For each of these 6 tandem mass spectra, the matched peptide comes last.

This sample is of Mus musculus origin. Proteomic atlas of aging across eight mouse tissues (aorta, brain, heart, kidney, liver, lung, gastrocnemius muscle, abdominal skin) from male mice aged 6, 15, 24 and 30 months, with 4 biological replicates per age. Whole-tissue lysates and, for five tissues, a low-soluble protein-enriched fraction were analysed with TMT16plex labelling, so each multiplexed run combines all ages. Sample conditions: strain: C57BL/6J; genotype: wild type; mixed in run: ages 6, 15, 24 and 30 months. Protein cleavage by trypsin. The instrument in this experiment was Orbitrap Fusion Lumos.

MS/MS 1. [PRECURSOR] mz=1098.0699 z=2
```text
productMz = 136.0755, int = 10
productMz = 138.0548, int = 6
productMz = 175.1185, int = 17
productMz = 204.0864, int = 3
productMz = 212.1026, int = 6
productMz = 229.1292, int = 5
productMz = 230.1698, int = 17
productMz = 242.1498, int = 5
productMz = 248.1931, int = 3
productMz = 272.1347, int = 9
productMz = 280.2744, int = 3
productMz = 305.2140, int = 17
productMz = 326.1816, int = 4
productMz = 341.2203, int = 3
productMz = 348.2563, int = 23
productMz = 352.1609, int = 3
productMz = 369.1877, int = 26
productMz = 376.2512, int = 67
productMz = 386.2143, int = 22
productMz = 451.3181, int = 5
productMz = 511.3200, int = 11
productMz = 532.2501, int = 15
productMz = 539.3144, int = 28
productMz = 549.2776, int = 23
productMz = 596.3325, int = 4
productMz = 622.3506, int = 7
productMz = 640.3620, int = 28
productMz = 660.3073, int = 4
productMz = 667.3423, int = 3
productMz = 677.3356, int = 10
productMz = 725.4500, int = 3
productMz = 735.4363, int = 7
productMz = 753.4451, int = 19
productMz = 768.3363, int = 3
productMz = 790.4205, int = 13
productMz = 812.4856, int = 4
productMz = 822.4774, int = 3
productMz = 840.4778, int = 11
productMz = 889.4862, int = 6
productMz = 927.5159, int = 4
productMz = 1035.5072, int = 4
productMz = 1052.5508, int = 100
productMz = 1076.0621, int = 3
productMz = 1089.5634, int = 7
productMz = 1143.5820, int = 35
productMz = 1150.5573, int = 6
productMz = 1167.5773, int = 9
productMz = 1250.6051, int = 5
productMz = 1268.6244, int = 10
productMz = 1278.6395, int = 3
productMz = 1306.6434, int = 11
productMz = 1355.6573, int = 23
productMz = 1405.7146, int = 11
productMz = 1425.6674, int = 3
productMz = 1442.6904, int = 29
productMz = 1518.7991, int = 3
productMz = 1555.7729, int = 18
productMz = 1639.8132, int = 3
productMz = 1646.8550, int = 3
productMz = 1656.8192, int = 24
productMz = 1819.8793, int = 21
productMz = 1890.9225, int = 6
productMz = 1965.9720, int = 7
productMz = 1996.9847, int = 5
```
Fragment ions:
175.1185 y1 +R
386.2143 y3 +PN
549.2776 y4 +Y
677.3356 y5 +Q
790.4205 y6 +L
889.4862 y7 +V
1052.5508 y8 +Y
1167.5773 y9 +D
1268.6244 y10 +T
1355.6573 y11 +S
1442.6904 y12 +S
1555.7729 y13 +L
1656.8192 y14 +T
1819.8793 y15 +Y
376.2512 b1 +(tmtpro)-A
539.3144 b2 +Y
640.3620 b3 +T
753.4451 b4 +L
840.4778 b5 +S
927.5159 b6 +S
1143.5820 b8 +TD
1306.6434 b9 +Y
1405.7146 b10 +V
1518.7991 b11 +L
1646.8550 b12 +Q
272.1347 y2-NH3
369.1877 y3-NH3
532.2501 y4-NH3
660.3073 y5-NH3
1150.5573 y9-NH3
1250.6051 y10-H2O
1425.6674 y12-NH3
622.3506 b3-H2O
735.4363 b4-H2O
348.2563 a1
511.3200 a2
725.4500 a4
812.4856 a5
1089.5634 parent-NH3++
212.1026 internal PN
242.1498 internal LQ
341.2203 internal VLQ
136.0755 immonium Y
305.2140 tag ion
Putative peptide: (tmtpro)-AYTLSSTDYVLQYPNR 99%

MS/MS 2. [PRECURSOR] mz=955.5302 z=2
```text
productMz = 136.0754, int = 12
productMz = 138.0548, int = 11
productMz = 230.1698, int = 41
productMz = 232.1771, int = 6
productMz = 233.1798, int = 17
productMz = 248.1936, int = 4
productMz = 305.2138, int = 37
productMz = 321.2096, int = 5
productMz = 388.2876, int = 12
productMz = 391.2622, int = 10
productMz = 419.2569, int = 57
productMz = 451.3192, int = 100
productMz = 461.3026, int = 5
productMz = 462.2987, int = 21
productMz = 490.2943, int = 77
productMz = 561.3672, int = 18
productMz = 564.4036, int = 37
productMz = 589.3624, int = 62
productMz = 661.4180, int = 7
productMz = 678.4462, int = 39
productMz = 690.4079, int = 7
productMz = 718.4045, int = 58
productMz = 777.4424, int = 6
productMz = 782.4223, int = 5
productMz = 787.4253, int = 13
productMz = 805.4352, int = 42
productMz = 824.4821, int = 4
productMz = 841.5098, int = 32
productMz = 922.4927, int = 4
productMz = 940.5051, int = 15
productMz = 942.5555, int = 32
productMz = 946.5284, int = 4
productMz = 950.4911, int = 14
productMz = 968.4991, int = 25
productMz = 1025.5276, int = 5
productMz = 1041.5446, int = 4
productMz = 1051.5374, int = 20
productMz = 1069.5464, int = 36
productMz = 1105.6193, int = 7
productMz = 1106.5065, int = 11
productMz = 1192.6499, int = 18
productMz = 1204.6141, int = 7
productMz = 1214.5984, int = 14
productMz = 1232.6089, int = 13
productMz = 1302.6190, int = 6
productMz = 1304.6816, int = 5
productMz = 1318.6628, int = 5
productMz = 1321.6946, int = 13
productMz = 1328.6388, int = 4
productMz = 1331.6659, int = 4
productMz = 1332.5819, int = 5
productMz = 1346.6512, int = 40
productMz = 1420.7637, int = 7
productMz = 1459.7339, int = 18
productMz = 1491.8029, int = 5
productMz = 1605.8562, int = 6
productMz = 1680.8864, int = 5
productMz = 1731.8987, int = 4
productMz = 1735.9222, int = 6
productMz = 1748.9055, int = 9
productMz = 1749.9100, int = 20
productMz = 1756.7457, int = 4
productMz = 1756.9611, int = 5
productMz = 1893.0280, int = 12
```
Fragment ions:
451.3192 y1 +K(tmtpro)
564.4036 y2 +I
678.4462 y3 +N
841.5098 y4 +Y
942.5555 y5 +T
1105.6193 y6 +Y
1192.6499 y7 +S
1321.6946 y8 +E
1420.7637 y9 +V
1491.8029 y10 +A
419.2569 b1 +(tmtpro)-N
490.2943 b2 +A
589.3624 b3 +V
718.4045 b4 +E
805.4352 b5 +S
968.4991 b6 +Y
1069.5464 b7 +T
1232.6089 b8 +Y
1346.6512 b9 +N
1459.7339 b10 +I
661.4180 y3-NH3
824.4821 y4-NH3
787.4253 b5-H2O
950.4911 b6-H2O
1051.5374 b7-H2O
1214.5984 b8-H2O
1328.6388 b9-H2O
391.2622 a1
462.2987 a2
561.3672 a3
690.4079 a4
777.4424 a5
940.5051 a6
1204.6141 a8
1318.6628 a9
946.5284 parent-H2O++
136.0754 immonium Y
305.2138 tag ion
Putative peptide: (tmtpro)-NAVESYTYNIK(tmtpro) 99%

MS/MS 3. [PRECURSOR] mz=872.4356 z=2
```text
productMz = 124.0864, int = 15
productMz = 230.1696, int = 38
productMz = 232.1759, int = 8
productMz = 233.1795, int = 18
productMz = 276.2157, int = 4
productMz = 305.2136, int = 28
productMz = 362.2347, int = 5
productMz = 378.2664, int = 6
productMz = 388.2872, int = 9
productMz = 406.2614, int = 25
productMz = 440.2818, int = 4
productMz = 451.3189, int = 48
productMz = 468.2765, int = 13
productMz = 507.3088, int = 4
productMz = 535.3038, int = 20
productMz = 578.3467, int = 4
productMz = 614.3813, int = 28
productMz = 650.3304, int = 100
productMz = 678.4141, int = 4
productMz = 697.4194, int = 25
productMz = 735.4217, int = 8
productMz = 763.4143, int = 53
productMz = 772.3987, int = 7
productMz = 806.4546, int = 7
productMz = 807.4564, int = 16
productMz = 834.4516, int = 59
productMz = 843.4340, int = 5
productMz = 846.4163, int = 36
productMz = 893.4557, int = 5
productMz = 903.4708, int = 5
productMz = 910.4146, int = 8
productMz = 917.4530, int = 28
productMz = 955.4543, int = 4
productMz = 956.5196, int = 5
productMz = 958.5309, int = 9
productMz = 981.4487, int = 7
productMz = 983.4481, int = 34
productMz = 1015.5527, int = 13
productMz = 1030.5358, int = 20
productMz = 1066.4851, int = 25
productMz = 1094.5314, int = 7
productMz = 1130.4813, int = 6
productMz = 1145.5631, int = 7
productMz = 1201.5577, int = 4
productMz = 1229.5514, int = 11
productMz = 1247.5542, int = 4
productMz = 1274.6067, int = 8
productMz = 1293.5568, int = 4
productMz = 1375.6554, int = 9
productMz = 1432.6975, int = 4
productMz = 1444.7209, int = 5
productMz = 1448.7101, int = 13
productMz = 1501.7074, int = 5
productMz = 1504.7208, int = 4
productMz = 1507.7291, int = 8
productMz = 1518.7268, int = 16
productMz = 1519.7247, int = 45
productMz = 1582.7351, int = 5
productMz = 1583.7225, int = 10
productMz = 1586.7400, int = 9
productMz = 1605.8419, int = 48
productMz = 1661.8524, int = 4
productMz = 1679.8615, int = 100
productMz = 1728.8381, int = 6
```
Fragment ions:
451.3189 y1 +K[+304.2071]
614.3813 y2 +Y
910.4146 y4 +C[+45.9877]M[+15.9949]
981.4487 y5 +A
1094.5314 y6 +L
406.2614 b1 +[+304.2071]-T
535.3038 b2 +E
650.3304 b3 +D
763.4143 b4 +L
834.4516 b5 +A
983.4481 b6 +C[+45.9877]
1130.4813 b7 +M[+15.9949]
1293.5568 b8 +Y
697.4194 y3-CH4SO
846.4163 y4-CH4SO
917.4530 y5-CH4SO
1030.5358 y6-CH4SO
1145.5631 y7-CH4SO
1274.6067 y8-CH4SO
1066.4851 b7-CH4SO
1229.5514 b8-CH4SO
378.2664 a1
507.3088 a2
735.4217 a4
806.4546 a5
955.4543 a6
305.2136 tag ion
Putative peptide: [+304.2071]-TEDLAC[+45.9877]M[+15.9949]YK[+304.2071] 90%

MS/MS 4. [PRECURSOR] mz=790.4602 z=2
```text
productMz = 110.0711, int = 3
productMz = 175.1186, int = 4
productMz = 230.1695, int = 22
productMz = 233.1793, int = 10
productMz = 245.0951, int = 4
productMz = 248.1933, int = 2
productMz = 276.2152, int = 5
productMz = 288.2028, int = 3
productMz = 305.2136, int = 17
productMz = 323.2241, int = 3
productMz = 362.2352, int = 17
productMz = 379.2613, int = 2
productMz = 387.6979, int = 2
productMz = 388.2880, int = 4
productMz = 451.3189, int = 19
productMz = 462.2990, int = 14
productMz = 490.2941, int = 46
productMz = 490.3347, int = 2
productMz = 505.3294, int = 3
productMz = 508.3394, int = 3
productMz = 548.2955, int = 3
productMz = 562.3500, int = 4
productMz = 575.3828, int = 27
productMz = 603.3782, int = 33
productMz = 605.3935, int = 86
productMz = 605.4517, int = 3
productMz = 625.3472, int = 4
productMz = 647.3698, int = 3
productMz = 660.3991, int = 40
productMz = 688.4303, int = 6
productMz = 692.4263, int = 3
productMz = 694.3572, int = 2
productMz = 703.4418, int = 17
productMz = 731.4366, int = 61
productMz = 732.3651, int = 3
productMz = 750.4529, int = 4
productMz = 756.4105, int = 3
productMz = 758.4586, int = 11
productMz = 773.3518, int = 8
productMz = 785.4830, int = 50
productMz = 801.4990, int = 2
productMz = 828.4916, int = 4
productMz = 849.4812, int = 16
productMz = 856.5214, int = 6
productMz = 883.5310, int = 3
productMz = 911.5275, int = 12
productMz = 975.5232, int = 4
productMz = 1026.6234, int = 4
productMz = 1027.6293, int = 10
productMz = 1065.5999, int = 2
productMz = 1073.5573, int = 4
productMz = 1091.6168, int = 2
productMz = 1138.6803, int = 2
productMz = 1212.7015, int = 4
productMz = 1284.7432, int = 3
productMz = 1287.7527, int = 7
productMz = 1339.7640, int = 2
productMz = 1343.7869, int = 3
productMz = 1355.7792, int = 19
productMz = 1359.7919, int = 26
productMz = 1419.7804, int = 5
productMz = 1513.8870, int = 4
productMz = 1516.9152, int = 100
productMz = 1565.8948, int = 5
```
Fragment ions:
451.3189 y1 +K(tmtpro)
508.3394 y2 +G
605.3935 y3 +P
849.4812 y5 +PM(ox)
362.2352 b1 +(tmtpro)-G
490.2941 b2 +Q
603.3782 b3 +I
660.3991 b4 +G
731.4366 b5 +A
828.4916 b6 +P
975.5232 b7 +M(ox)
688.4303 y4-CH4SO
785.4830 y5-CH4SO
856.5214 y6-CH4SO
1026.6234 y8-CH4SO
911.5275 b7-CH4SO
1065.5999 b9-CH4SO
462.2990 a2
575.3828 a3
703.4418 a5
758.4586 parent-CH4SO++
245.0951 internal PM(ox)
305.2136 tag ion
Putative peptide: (tmtpro)-GQIGAPM(ox)PGK(tmtpro) 99%

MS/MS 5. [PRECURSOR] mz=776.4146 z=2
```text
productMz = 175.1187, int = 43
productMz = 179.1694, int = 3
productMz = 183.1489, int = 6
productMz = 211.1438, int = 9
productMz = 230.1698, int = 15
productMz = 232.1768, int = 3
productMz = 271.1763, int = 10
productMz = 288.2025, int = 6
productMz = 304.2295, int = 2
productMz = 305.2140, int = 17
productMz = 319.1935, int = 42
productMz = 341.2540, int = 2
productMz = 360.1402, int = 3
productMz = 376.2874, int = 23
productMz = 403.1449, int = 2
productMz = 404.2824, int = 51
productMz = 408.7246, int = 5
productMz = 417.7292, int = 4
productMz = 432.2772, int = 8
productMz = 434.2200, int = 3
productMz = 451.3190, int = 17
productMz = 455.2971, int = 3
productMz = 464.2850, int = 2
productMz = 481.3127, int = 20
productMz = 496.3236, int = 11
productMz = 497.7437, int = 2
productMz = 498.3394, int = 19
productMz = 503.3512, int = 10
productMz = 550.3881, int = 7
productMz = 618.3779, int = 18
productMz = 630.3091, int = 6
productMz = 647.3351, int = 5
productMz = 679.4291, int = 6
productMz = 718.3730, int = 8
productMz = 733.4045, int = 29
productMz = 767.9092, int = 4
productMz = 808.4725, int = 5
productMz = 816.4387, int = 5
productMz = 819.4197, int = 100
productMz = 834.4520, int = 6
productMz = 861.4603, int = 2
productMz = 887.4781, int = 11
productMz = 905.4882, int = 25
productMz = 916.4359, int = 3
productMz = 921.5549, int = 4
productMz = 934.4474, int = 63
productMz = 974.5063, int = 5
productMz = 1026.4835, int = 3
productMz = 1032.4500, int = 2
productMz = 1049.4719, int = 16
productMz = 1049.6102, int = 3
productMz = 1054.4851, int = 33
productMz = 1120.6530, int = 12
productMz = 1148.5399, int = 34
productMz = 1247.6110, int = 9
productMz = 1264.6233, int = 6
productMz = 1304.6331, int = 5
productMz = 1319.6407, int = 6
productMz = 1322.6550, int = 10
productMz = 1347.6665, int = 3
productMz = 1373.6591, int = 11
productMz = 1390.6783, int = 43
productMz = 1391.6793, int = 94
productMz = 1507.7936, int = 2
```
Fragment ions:
175.1187 y1 +R
288.2025 y2 +L
498.3394 y4 +PL
647.3351 y5 +C[+45.9877]
718.3730 y6 +A
819.4197 y7 +T
934.4474 y8 +D
1049.4719 y9 +D
1148.5399 y10 +V
404.2824 b1 +[+304.2071]-V
503.3512 b2 +V
618.3779 b3 +D
733.4045 b4 +D
834.4520 b5 +T
905.4882 b6 +A
1054.4851 b7 +C[+45.9877]
1264.6233 b9 +PL
271.1763 y2-NH3
481.3127 y4-NH3
630.3091 y5-NH3
916.4359 y8-H2O
1032.4500 y9-NH3
816.4387 b5-H2O
887.4781 b6-H2O
376.2874 a1
1026.4835 a7
183.1489 internal PL-CO
211.1438 internal PL
360.1402 internal C[+45.9877]PL
403.1449 internal DDTA
305.2140 tag ion
Putative peptide: [+304.2071]-VVDDTAC[+45.9877]PLLR 90%

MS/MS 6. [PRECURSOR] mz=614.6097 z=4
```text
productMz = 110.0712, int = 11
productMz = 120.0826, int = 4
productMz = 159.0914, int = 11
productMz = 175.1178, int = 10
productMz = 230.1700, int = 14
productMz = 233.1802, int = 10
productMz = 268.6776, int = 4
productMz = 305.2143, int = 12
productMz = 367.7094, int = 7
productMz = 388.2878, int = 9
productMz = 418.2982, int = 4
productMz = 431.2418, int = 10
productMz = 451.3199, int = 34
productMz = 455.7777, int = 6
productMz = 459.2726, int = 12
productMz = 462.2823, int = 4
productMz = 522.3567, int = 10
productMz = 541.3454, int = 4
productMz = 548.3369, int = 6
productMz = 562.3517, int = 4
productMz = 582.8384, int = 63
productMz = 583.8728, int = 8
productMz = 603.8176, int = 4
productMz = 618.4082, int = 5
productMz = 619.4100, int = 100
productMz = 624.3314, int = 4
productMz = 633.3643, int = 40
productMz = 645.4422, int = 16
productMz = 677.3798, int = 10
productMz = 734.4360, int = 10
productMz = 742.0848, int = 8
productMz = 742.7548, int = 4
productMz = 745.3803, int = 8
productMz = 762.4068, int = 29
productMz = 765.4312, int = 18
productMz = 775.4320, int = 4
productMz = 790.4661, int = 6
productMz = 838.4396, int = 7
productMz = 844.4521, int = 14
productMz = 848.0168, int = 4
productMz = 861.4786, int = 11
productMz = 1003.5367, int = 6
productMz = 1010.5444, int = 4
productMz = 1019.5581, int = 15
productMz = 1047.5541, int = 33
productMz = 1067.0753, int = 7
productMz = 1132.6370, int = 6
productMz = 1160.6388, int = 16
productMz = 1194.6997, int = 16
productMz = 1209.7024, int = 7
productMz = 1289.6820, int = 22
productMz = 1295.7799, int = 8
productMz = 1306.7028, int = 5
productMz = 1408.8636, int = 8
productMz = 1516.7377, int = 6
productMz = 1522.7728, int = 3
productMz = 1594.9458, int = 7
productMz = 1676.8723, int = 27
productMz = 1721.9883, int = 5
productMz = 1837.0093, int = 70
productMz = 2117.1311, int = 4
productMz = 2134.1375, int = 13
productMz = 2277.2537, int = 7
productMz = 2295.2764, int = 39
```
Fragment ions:
451.3199 y1 +K(tmtpro)
522.3567 y2 +A
619.4100 y3 +P
734.4360 y4 +D
583.8728 y5++ +K(tmtpro)
1295.7799 y6 +E
1408.8636 y7 +I
1594.9458 y8 +W
633.3643 b3 +(tmtpro)-RGD
762.4068 b4 +E
861.4786 b5 +V
431.2418 b5++
1047.5541 b6 +W
1160.6388 b7 +I
1289.6820 b8 +E
1721.9883 b9 +K(tmtpro)
1837.0093 b10 +D
745.3803 b4-NH3
844.4521 b5-NH3
1019.5581 a6
1132.6370 a7
548.3369 internal K(tmtpro)D
562.3517 internal EK(tmtpro)
677.3798 internal EK(tmtpro)D
790.4661 internal IEK(tmtpro)D
159.0914 immonium W
305.2143 tag ion
Putative peptide: (tmtpro)-RGDEVWIEK(tmtpro)DPAK(tmtpro) 99%